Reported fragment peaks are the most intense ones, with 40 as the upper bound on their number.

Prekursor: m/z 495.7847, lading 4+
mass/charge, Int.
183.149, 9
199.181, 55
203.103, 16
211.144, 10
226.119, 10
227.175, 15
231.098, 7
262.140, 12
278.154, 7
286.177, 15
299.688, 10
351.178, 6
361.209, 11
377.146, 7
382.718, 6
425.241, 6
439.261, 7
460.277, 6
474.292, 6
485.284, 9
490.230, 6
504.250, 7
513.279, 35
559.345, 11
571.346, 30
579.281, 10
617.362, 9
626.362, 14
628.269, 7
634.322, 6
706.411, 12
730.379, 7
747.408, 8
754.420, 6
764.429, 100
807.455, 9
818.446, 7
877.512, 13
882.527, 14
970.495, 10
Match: LRNELQTDKPITPLVDK
Confidence in the match: 0.99
Chemical formula: C87H150N24O28
Calculated monoisotopic mass: 1979.1051 Da
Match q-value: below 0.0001
Taxon: Mus musculus
Labelled peaks:
y2: 262.140
y5 2+: 286.177
y3: 361.209
int PLVD: 425.241
y4: 474.292
a4: 485.284
b4: 513.279
y5: 571.346
b5: 626.362
b6: 754.420
y8: 882.527
b8: 970.495

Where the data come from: Organism of origin: Mus musculus. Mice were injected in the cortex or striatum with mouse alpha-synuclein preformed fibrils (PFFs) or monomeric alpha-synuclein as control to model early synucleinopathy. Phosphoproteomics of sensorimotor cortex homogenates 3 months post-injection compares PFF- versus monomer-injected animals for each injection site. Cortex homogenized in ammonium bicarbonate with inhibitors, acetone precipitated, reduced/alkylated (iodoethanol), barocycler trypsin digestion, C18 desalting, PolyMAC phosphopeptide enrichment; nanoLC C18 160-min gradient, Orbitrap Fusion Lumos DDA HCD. Experimental condition: strain: C57; material: sensorimotor cortex homogenate; treatment: alpha-synuclein preformed fibrils; time: 3 months post-injection; extract: phosphopeptide enrichment (PolyMAC). Digestion enzyme: trypsin. Note that the data were acquired on Orbitrap Fusion Lumos with HCD fragmentation.